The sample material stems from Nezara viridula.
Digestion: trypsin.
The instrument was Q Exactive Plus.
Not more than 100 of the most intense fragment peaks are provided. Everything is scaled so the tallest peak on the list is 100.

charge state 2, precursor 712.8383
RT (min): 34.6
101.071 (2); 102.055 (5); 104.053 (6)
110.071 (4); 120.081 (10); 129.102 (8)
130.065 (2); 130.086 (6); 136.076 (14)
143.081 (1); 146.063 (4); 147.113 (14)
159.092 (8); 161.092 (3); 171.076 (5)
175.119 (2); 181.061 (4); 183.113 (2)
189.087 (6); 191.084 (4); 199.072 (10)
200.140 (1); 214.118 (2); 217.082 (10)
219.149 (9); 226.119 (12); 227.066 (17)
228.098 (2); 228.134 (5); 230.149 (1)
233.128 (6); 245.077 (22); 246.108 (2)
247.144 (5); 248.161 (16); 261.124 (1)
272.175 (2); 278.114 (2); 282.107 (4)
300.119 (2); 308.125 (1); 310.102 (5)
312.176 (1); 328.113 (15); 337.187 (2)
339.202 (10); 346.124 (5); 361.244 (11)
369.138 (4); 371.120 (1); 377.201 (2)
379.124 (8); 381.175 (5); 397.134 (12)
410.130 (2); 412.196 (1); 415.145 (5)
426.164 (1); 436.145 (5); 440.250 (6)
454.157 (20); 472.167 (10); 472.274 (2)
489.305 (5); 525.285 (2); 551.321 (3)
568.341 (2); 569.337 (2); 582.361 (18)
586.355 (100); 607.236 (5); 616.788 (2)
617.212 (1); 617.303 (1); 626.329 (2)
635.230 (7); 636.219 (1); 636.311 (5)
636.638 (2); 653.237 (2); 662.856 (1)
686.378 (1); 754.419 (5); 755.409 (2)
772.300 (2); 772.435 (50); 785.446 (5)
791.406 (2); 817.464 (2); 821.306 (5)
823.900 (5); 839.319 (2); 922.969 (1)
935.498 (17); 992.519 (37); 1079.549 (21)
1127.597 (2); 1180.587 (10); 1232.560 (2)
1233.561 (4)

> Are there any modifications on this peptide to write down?
No, nothing to report.

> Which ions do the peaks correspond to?
147.113: y(1) | 248.161: y(2) | 361.244: y(3) | 489.305: y(4) | 586.355: y(5) | 772.435: y(6) | 935.498: y(7) | 992.519: y(8) | 1079.549: y(9) | 245.077: b(2) | 346.124: b(3) | 653.237: b(6) | 839.319: b(7) | 129.102: y(1)-H2O | 130.086: y(1)-NH3 | 230.149: y(2)-H2O | 472.274: y(4)-NH3 | 568.341: y(5)-H2O | 754.419: y(6)-H2O | 755.409: y(6)-NH3 | 227.066: b(2)-H2O | 328.113: b(3)-H2O | 415.145: b(4)-H2O | 472.167: b(5)-H2O | 635.230: b(6)-H2O | 821.306: b(7)-H2O | 102.055: a(1) | 217.082: a(2) | 161.092: internal TS-CO | 171.076: internal TS-H2O | 189.087: internal TS | 226.119: internal PQ | 228.098: internal TSG-H2O | 246.108: internal TSG | 308.125: internal SGY | 339.202: internal PQL | 412.196: internal WPQ | 440.250: internal PQLT | 525.285: internal WPQL | 101.071: Imm-Q | 136.076: Imm-Y | 159.092: Imm-W

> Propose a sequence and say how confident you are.
EDTSGYWPQLTK
Assignment confidence: confident

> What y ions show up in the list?
y1, y2, y3, y4, y5, y6, y7, y8 and y9.

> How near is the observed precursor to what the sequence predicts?
The computed m/z is 712.8383; the error is therefore +0.1 ppm.

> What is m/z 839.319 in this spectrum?
m/z 839.319, ion b(7), the first 7 residues (EDTSGYW), charge 1+.

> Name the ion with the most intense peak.
m/z 586.355: y(5), the last 5 residues (PQLTK), charge 1+.